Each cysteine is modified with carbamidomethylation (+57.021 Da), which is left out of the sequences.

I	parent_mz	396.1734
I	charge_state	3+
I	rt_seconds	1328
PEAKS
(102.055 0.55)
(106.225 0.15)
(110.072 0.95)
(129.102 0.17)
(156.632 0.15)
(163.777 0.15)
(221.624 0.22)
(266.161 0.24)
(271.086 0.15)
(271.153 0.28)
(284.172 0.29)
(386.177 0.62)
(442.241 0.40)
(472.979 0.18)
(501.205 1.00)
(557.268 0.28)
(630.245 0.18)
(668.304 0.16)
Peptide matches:
* RNDDEDSAHK, very high, 99%
Mods: none
Formula: C45H71N17O21
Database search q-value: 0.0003
Order taken from the database: R1-N2, S7-A8, H9-K10
Ions assigned: 102.055 (imm(E)) | 110.072 (imm(H)) | 129.102 (y1-H2O) | 221.624 (y4++) | 266.161 (y2-H2O) | 271.153 (b2) | 284.172 (y2) | 386.177 (b3) | 442.241 (y4) | 501.205 (b4) | 557.268 (y5) | 630.245 (b5) | 668.304 (y6-H2O)

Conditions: The proteins had been digested by trypsin. MS instrument: Q Exactive | fragmentation: HCD.